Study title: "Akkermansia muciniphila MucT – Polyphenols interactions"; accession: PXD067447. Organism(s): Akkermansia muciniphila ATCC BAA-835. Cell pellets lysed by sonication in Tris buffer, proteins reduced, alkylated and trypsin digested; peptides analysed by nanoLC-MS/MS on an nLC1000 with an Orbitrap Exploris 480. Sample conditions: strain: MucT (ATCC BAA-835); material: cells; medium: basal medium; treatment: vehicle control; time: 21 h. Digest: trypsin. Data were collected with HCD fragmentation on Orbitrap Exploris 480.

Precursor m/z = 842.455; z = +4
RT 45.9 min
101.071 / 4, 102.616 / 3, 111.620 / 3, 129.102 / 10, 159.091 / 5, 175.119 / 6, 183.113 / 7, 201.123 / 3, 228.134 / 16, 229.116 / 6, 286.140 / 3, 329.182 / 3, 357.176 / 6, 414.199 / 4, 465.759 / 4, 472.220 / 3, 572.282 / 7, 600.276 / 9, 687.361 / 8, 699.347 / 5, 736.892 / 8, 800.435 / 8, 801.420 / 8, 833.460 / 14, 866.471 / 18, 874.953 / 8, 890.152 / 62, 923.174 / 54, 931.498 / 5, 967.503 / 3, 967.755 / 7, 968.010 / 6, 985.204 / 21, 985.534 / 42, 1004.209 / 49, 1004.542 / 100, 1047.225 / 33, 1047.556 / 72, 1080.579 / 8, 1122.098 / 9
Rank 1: GAVEGWVAVVRPGNILFEVGGVTESQAREALR
Certainty: 99%
PTMs: none; Chemical formula: C149H240N44O45; Calculated monoisotopic mass: 3365.7844 Da; Share of listed intensity explained: 94%; Bond coverage: 16 of 31; From protein: Large ribosomal subunit protein uL16 (rplP, B2UMT2); Residues: 89-120; Taxon: Akkermansia muciniphila
Peak assignments:
y1	175.119
y8^2+	465.759
y13^2+	687.361
y14^2+	736.892
y15^2+	801.420
y16^2+	874.953
y17^2+	931.498
y21^2+	1122.098
y22^3+	800.435
y23^3+	833.460
y24^3+	866.471
y25^3+	890.152
y26^3+	923.174
y27^3+	985.204
y28^3+	1004.209
y29^3+	1047.225
b3	228.134
b4	357.176
b5	414.199
b6	600.276
b7	699.347
y10-NH3^2+	572.282
a2	101.071
a4	329.182
VT-H2O internal	183.113
VT internal	201.123
VE internal	229.116
VEG internal	286.140
VEGW internal	472.220
immonium W	159.091
y27^3+ isotope	985.534
y28^3+ isotope	1004.542
y29^3+ isotope	1047.556